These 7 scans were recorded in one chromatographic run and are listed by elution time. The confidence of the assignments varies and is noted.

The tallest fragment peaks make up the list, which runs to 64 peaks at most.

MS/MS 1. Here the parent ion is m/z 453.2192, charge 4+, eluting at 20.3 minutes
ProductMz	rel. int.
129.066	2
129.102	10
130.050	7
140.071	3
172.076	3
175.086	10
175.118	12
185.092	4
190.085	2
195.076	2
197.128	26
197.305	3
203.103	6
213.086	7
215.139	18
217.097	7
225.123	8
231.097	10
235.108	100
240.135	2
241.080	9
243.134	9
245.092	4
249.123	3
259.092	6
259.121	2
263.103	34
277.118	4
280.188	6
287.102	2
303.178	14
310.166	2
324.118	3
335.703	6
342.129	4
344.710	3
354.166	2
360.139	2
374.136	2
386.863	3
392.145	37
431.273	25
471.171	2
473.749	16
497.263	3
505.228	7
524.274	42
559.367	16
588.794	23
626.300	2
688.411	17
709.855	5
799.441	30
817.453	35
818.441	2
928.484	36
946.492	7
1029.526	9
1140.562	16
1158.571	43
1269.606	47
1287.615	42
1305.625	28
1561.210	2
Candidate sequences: {"DFELEETEEEKKQR": "99%"}
Elemental formula: C76H120N20O31; Measured neutral mass: 1808.848 Da
Assignments:
175.118	y_1
303.178	y_2
431.273	y_3
559.367	y_4
280.188	y_4++
688.411	y_5
344.710	y_5++
817.453	y_6
946.492	y_7
473.749	y_7++
524.274	y_8++
588.794	y_9++
1305.625	y_10
709.855	y_11++
263.103	b_2
392.145	b_3
505.228	b_4
335.703	y_5-H2O++
799.441	y_6-H2O
928.484	y_7-H2O
1029.526	y_8-H2O
1158.571	y_9-H2O
1287.615	y_10-H2O
245.092	b_2-H2O
374.136	b_3-H2O
235.108	a_2
203.103	internal-ET-CO
213.086	internal-ET-H2O
215.139	internal-EL-CO
225.123	internal-EL-H2O
231.097	internal-ET
241.080	internal-EE-H2O
243.134	internal-EL
249.123	internal-FE-CO
259.092	internal-EE
277.118	internal-FE
342.129	internal-EET-H2O
360.139	internal-EET

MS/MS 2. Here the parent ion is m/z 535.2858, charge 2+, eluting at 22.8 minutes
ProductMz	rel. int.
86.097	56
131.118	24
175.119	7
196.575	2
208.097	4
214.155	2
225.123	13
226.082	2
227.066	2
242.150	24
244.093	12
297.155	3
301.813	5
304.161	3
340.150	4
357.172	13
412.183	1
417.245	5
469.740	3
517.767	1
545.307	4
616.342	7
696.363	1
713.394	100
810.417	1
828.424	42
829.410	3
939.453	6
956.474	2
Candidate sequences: {"LQDPAQIER": "99%"}
Elemental formula: C45H76N14O16; Measured neutral mass: 1068.557 Da
Assignments:
175.119	y_1
304.161	y_2
417.245	y_3
545.307	y_4
616.342	y_5
713.394	y_6
828.424	y_7
956.474	y_8
242.150	b_2
696.363	y_6-NH3
810.417	y_7-H2O
939.453	y_8-NH3
469.740	y_8-H2O++
225.123	b_2-NH3
340.150	b_3-NH3
214.155	a_2
244.093	internal-QD
297.155	internal-PAQ
412.183	internal-QDPA
86.097	imm(L/I)

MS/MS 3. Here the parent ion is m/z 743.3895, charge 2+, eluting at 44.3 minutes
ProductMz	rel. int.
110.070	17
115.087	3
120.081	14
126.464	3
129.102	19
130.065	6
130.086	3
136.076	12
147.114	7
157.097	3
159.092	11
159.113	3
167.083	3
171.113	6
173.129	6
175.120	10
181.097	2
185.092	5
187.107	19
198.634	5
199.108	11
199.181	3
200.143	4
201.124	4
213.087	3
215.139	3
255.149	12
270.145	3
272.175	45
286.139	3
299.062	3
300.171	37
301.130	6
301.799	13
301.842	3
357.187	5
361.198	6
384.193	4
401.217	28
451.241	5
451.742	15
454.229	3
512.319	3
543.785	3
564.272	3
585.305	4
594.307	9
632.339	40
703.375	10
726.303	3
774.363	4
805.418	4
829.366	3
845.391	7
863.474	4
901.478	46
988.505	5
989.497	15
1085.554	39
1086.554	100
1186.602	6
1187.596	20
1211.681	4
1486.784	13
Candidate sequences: {"WLTPSPTAPSTATR": "99%"}
Elemental formula: C66H104N18O21; Measured neutral mass: 1484.764 Da
Assignments:
175.120	y_1
632.339	y_6
703.375	y_7
901.478	y_9
451.241	y_9++
988.505	y_10
1085.554	y_11
1186.602	y_12
300.171	b_2
401.217	b_3
585.305	b_5
272.175	a_2
270.145	internal-PTA
286.139	internal-TPS
454.229	internal-PSPTA
159.092	imm(W)

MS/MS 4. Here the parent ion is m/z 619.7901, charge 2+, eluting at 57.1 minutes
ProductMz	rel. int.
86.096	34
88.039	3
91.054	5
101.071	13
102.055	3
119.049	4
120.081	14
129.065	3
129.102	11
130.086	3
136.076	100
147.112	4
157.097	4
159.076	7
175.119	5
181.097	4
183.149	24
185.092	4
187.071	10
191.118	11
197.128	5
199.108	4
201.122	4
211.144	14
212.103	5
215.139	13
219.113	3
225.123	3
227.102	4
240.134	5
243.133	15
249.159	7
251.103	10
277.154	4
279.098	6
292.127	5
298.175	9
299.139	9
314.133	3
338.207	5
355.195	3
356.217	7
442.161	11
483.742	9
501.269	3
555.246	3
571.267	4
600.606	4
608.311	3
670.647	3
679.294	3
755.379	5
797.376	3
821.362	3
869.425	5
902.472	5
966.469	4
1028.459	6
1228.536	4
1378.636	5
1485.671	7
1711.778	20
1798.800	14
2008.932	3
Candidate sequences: {"DASPNFAEM[Oxidation]LK": "60%", "something else": "40%"}
Measured neutral mass: 1237.566 Da
Assignments:
147.112	y_1
187.071	b_2
129.102	y_1-H2O
130.086	y_1-NH3
88.039	a_1
159.076	a_2
86.096	imm(L/I)
102.055	imm(E)
120.081	imm(F)

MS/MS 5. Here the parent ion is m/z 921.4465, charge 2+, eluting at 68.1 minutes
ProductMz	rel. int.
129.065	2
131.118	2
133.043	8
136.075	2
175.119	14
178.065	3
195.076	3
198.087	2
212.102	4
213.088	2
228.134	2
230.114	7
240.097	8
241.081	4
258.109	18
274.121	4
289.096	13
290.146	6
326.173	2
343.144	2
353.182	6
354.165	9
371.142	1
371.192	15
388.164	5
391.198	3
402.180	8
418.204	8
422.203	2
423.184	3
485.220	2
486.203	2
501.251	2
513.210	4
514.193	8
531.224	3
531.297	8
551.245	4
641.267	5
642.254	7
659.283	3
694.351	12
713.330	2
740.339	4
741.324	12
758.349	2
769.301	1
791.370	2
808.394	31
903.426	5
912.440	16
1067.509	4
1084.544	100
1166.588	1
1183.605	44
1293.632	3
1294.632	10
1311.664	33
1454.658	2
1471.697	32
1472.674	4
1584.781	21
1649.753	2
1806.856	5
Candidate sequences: {"QELC[Carbamidomethyl]QVYLNYLQDR": "99%"}
Elemental formula: C80H124N22O26S; Measured neutral mass: 1840.878 Da
Assignments:
175.119	y_1
290.146	y_2
418.204	y_3
694.351	y_5
808.394	y_6
1084.544	y_8
1183.605	y_9
1311.664	y_10
1471.697	y_11
1584.781	y_12
258.109	b_2
371.192	b_3
531.224	b_4
659.283	b_5
758.349	b_6
791.370	y_6-NH3
1067.509	y_8-NH3
1166.588	y_9-NH3
1294.632	y_10-NH3
1454.658	y_11-NH3
240.097	b_2-H2O
241.081	b_2-NH3
353.182	b_3-H2O
354.165	b_3-NH3
513.210	b_4-H2O
514.193	b_4-NH3
641.267	b_5-H2O
642.254	b_5-NH3
740.339	b_6-H2O
741.324	b_6-NH3
1649.753	b_13-H2O
230.114	a_2
912.440	precursor-H2O++
228.134	internal-QV
274.121	internal-LC[Carbamidomethyl]
289.096	internal-C[Carbamidomethyl]Q
388.164	internal-C[Carbamidomethyl]QV
391.198	internal-QVY
402.180	internal-LC[Carbamidomethyl]Q
501.251	internal-LC[Carbamidomethyl]QV
133.043	imm(C(cam))
136.075	imm(Y)

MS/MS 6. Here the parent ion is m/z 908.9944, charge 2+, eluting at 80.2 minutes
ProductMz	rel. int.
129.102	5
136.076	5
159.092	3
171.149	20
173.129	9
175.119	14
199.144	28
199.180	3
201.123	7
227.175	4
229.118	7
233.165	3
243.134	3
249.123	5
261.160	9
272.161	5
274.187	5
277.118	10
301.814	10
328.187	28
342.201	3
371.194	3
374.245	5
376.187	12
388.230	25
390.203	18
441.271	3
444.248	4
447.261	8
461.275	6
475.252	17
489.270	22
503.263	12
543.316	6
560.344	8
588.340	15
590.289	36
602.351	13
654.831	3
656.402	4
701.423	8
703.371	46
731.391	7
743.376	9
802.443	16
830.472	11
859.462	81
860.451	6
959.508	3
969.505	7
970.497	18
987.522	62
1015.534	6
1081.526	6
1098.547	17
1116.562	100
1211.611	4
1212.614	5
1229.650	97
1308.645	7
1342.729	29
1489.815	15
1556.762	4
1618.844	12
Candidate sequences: {"VVEFLLEQGVLSDNVR": "99%"}
Elemental formula: C81H133N21O26; Measured neutral mass: 1815.974 Da
Assignments:
175.119	y_1
274.187	y_2
388.230	y_3
503.263	y_4
590.289	y_5
703.371	y_6
802.443	y_7
859.462	y_8
987.522	y_9
1116.562	y_10
1229.650	y_11
1342.729	y_12
1489.815	y_13
1618.844	y_14
199.144	b_2
328.187	b_3
475.252	b_4
588.340	b_5
701.423	b_6
830.472	b_7
1015.534	b_9
969.505	y_9-H2O
970.497	y_9-NH3
1098.547	y_10-H2O
1212.614	y_11-NH3
171.149	a_2
447.261	a_4
560.344	a_5
173.129	internal-LS-CO
199.180	internal-LL-CO
201.123	internal-LS
227.175	internal-LL
229.118	internal-VE
233.165	internal-FL-CO
243.134	internal-LE
249.123	internal-EF-CO
261.160	internal-FL
277.118	internal-EF
371.194	internal-LEQ
374.245	internal-FLL
376.187	internal-VEF
390.203	internal-EFL
489.270	internal-VEFL

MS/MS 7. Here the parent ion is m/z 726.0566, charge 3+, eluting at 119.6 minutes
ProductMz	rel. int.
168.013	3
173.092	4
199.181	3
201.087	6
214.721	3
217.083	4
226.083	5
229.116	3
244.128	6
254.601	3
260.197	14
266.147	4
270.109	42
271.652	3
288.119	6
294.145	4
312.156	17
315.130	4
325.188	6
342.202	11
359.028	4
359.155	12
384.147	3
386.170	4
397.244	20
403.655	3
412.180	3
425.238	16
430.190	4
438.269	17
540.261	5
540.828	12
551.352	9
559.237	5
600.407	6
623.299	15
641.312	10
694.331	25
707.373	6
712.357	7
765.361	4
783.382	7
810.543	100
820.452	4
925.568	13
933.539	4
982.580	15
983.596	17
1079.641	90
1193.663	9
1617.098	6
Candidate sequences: {"[Gln->pyro-Glu]-QSLLDTAAAENPGDPLNLILK": "99%"}
Elemental formula: C96H158N24O33; Measured neutral mass: 2175.148 Da
Assignments:
260.197	y_2
600.407	y_5
810.543	y_7
925.568	y_8
982.580	y_9
1079.641	y_10
312.156	b_3
425.238	b_4
540.261	b_5
641.312	b_6
712.357	b_7
783.382	b_8
294.145	b_3-H2O
623.299	b_6-H2O
694.331	b_7-H2O
397.244	a_4
173.092	internal-TA
201.087	internal-AE
217.083	internal-DT
229.116	internal-LD
244.128	internal-TAA
270.109	internal-PGD
288.119	internal-DTA
315.130	internal-AEN
325.188	internal-PLN
342.202	internal-LLD
359.155	internal-DTAA
384.147	internal-NPGD
412.180	internal-AENP
438.269	internal-PLNL
551.352	internal-PLNLI

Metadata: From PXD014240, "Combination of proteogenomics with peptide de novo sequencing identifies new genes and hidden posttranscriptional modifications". The biological material was derived from Sordaria macrospora. Sample details: strain: R19027 (wild type); genotype: wild type; genome: PRJNA391581; material: mycelium; time: 7 days; medium: BMM liquid medium; method: trypsin digestion, pH 8. The sample was digested using trypsin.